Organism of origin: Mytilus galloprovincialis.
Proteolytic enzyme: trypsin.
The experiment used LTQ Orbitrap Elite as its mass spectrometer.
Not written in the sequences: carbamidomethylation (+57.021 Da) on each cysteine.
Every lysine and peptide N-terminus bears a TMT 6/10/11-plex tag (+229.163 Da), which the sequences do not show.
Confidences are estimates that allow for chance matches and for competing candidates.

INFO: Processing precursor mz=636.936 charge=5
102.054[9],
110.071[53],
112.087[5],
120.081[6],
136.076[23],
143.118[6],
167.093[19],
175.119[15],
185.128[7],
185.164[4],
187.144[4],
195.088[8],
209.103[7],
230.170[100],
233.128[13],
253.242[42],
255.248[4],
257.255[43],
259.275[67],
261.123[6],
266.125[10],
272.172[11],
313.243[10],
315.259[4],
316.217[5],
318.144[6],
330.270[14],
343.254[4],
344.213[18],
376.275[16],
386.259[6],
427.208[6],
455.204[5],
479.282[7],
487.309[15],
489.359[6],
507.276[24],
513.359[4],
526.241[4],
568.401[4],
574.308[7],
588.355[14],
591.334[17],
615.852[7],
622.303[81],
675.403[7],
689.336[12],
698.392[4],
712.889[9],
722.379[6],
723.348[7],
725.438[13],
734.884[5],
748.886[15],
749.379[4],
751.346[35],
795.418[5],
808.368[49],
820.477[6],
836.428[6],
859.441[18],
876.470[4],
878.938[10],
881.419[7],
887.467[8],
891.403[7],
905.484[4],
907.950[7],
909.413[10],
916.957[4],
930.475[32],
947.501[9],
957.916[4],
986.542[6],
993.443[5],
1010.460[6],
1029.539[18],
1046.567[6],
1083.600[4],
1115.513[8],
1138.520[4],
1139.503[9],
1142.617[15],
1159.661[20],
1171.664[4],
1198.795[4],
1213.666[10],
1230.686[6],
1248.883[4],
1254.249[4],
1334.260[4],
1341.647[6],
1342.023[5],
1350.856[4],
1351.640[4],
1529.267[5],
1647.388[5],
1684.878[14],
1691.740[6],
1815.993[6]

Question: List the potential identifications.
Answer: NYDEGTTEKPYGHALVAGIDRYPR (99%)

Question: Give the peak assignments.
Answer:
| m/z | ion |
|---|---|
| 102.054 | immonium E |
| 110.071 | immonium H |
| 112.087 | immonium R-NH3 |
| 136.076 | immonium Y |
| 167.093 | int(GH-CO) |
| 175.119 | y1 |
| 185.128 | int(AL) |
| 195.088 | int(GH) |
| 209.103 | int(HA) |
| 230.170 | whole tag |
| 233.128 | int(PY-CO) |
| 261.123 | int(PY) |
| 266.125 | int(GHA) |
| 272.172 | y2 |
| 316.217 | a1 |
| 318.144 | int(PYG) |
| 344.213 | b1 |
| 455.204 | int(PYGH) |
| 479.282 | a2 |
| 487.309 | int(EK) |
| 507.276 | b2 |
| 526.241 | int(PYGHA) |
| 574.308 | y4-NH3 |
| 588.355 | int(TEK) |
| 591.334 | y4 |
| 615.852 | y11 2+ |
| 622.303 | b3 |
| 675.403 | int(KPYG) |
| 689.336 | y5-NH3 |
| 712.889 | y13 2+ |
| 723.348 | a4 |
| 748.886 | b9 2+ |
| 751.346 | b4 |
| 808.368 | b5 |
| 859.441 | y7-NH3 |
| 876.470 | y7 |
| 878.938 | b11 2+ |
| 881.419 | a6 |
| 891.403 | b6-H2O |
| 909.413 | b6 |
| 930.475 | y8-NH3 |
| 947.501 | y8 |
| 993.443 | b7-NH3 |
| 1010.460 | b7 |
| 1029.539 | y9-NH3 |
| 1046.567 | y9 |
| 1139.503 | b8 |
| 1159.661 | y10 |
| 1213.666 | y11-NH3 |
| 1230.686 | y11 |
| 1684.878 | y15 |